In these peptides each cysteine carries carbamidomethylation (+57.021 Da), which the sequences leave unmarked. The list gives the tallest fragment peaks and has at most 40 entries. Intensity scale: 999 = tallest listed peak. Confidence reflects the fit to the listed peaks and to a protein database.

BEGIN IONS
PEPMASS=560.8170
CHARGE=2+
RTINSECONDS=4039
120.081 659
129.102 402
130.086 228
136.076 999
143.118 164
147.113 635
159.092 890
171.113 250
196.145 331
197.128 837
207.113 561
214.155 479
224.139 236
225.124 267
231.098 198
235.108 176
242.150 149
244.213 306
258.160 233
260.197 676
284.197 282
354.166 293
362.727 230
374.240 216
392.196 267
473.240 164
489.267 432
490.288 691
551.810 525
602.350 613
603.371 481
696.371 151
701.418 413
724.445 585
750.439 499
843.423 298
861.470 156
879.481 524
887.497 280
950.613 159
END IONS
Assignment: QLEFITEIK, probability 99%
Theoretical neutral mass: 1119.6176 Da; Intensity explained: 46%; Bonds covered: 6 of 8; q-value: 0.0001; Species: Entamoeba histolytica; Neutral mass: 1119.619 Da
Identified fragments:
120.081: imm(F)
129.102: y1-H2O
130.086: y1-NH3
147.113: y1
214.155: a2
224.139: b2-H2O
225.124: b2-NH3
231.098: TE internal
242.150: b2
260.197: y2
354.166: b3-NH3
490.288: y4
551.810: prec-H2O++
603.371: y5
750.439: y6
843.423: b7-H2O
861.470: y7-H2O
879.481: y7

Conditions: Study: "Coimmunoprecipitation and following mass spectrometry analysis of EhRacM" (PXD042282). Organism: Entamoeba histolytica HM-1:IMSS. Digested with trypsin. Tandem mass spectra were obtained on Orbitrap Fusion Lumos.